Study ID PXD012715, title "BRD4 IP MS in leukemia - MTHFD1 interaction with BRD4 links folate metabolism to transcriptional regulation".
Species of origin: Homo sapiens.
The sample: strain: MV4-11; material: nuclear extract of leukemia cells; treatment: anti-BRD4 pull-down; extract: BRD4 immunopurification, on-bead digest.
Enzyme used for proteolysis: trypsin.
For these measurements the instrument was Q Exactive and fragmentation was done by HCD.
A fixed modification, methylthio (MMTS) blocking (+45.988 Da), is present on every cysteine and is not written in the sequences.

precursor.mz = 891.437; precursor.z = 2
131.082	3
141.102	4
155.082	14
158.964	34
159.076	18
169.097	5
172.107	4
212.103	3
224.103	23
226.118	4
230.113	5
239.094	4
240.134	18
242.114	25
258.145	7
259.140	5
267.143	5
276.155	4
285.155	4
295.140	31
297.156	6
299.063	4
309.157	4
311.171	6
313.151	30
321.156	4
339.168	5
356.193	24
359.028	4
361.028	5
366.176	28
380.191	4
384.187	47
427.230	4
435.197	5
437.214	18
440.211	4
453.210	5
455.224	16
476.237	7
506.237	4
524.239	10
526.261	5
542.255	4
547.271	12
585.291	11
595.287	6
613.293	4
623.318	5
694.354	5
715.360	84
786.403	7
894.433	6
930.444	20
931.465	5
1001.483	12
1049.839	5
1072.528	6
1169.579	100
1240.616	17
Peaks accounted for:
276.155	y2
476.237	y4
547.271	y5
715.360	y7
786.403	y8
930.444	y10
1001.483	y11
1072.528	y12
1169.579	y13
585.291	y13²⁺
1240.616	y14
159.076	b2
230.113	b3
384.187	b5
542.255	b7
613.293	b8
258.145	y2-H2O
212.103	b3-H2O
309.157	b4-H2O
366.176	b5-H2O
453.210	b6-H2O
595.287	b8-H2O
131.082	a2
356.193	a5
141.102	AP-CO internal
155.082	PG internal
169.097	AP internal
224.103	PGS-H2O internal
226.118	APG internal
240.134	AAP internal
242.114	PGS internal
297.156	AAPG internal
311.171	AAPA internal
313.151	APGS internal
440.211	PAAAE internal
455.224	PAAGSA internal
Putative IDs:
#1 SAAPGSAAPAAGSAPAAAEEK	0.99
Modified residues: none; Chemical formula: C74H120N22O29; Calculated monoisotopic mass: 1780.8592 Da; Explained intensity: 76%; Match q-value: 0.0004; Protein match: Large ribosomal subunit protein P2 (RPLP2, P05387); Protein positions: 74-94; Termini: one end was not made by the enzyme; Order taken from the database: S1-A2, P4-G5, S6-A7, G12-S13, P15-A16, A18-E19, E20-K21